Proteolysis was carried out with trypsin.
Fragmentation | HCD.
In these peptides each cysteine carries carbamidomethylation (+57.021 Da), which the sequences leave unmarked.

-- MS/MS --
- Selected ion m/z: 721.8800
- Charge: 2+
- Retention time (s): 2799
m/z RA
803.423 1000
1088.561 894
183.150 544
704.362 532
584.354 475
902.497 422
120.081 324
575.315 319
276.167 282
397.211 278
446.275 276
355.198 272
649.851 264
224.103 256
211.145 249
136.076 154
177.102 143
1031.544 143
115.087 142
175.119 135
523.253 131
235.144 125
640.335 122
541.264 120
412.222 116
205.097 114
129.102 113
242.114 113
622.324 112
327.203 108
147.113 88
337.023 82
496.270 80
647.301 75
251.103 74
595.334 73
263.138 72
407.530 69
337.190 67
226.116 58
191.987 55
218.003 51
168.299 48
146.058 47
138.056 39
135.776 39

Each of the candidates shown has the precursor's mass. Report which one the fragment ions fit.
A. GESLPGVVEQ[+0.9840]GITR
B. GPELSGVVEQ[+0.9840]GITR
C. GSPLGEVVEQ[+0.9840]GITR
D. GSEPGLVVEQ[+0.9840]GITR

GSPLGEVVEQ[+0.9840]GITR, choice C. Counting the matched b and y ions gives 9 for A, 10 for B, 15 for C and 10 for D.

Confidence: 0.99
Fragment ions:
ion	m/z
y7	803.423
y10	1088.561
internal PL-CO	183.150
y6	704.362
y8	902.497
y5	575.315
y2	276.167
internal PLGE	397.211
y4	446.275
b4	355.198
y12^2	649.851
b3-H2O	224.103
internal PL	211.145
y9	1031.544
y1	175.119
b6-H2O	523.253
b7	640.335
b6	541.264
b5	412.222
b3	242.114
b7-H2O	622.324
a4	327.203
b4-H2O	337.190